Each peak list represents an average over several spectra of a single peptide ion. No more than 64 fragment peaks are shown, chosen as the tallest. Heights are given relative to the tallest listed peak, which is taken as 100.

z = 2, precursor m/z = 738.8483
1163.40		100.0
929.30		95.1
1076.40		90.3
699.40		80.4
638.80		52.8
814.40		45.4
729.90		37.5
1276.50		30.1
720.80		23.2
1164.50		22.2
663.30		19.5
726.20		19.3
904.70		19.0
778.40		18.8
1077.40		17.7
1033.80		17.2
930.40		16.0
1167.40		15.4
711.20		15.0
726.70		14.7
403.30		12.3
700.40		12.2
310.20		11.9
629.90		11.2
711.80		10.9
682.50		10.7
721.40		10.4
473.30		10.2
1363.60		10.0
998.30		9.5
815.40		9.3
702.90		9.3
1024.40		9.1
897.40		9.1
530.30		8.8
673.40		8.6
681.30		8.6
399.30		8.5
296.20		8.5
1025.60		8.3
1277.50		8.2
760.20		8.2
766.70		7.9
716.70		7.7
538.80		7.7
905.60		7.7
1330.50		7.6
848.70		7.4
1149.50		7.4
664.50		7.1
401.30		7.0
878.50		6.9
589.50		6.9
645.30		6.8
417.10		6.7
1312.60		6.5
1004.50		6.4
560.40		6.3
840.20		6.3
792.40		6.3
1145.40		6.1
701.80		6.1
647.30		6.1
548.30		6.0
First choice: ISLSFDDPEYYK - 0.99
Modified residues: none | Molecular formula: C69H97N13O23 | Protein match: Glutathione S-transferase 2 (gst2, O59827) | Location: 88-99 | Residues the ladder does not order: P8-E9
Identified fragments: y2 (310.20), y3 (473.30), y5 (699.40), y6 (814.40), y7 (929.30), y8 (1076.40), y8^2+ (538.80), y9 (1163.40), y10 (1276.50), y10^2+ (638.80), y11 (1363.60), y11^2+ (682.50), b4 (401.30), b5 (548.30), b6 (663.30), b7 (778.40), b9 (1004.50), b10 (1167.40), b11 (1330.50), y5-18 (681.30), y9-18 (1145.40), y10-18^2+ (629.90), y11-18^2+ (673.40), b3-18 (296.20), b5-18 (530.30), b6-18 (645.30), b7-18 (760.20), b10-18 (1149.50), b11-18 (1312.60), precursor-18^2+ (729.90), y5 M+1 (700.40), y6 M+1 (815.40), y7 M+1 (930.40), y8 M+1 (1077.40), y9 M+1 (1164.50), y10 M+1 (1277.50)

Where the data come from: The biological material was derived from Schizosaccharomyces pombe. Method used for fragmentation: CID. Fragments were measured at unit resolution, so match them within 0.5 m/z.